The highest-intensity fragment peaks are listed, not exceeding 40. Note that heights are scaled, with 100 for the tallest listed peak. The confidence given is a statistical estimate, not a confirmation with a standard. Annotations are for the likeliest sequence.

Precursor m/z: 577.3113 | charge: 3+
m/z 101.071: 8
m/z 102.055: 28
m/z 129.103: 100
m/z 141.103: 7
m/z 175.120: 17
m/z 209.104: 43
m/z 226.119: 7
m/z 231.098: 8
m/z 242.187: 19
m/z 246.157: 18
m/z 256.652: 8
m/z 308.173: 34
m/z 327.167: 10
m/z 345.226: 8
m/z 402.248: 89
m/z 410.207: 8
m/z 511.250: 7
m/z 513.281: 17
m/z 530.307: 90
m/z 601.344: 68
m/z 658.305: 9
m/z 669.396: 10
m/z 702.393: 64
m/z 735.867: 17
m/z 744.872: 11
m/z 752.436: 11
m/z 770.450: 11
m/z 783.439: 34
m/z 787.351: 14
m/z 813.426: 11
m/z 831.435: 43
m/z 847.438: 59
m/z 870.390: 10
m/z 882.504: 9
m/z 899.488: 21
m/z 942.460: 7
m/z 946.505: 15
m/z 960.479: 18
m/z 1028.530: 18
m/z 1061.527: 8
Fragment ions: y5 at 530.307 | y4 at 402.248 | y6 at 601.344 | y7 at 702.393 | y8 at 831.435 | imm. E at 102.055 | b9 at 899.488 | b2 at 242.187 | y9 at 960.479 | b10 at 1028.530 | y2 at 246.157 | y15-18^2 at 735.867 | y5-17 at 513.281 | y1 at 175.120 | b8 at 770.450 | b8-18 at 752.436 | y15^2 at 744.872 | y8-18 at 813.426 | int PAGT at 327.167 | b7 at 669.396 | y3 at 345.226 | y10 at 1061.527 | imm. Q at 101.071 | int TE at 231.098 | int PAG at 226.119 | y9-18 at 942.460
Likeliest peptide: KIPAGTTTEETAQGVAR
Chance of being right: 0.99
Chemical formula: C72H124N22O27
Matched intensity: 64%
Bonds covered: 11 of 16
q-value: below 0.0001
Residues the ladder does not order: K1-I2, P3-T7

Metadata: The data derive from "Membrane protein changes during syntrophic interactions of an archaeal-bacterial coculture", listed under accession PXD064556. Organisms in this study: Nitratidesulfovibrio vulgaris str. Hildenborough and Methanococcus maripaludis S2. Sample details: material: whole cells; medium: CCMA medium, anaerobic, 37 °C; time: stationary phase. The peptides result from digestion with trypsin. Note that the data were acquired on Orbitrap Exploris 480 with HCD fragmentation.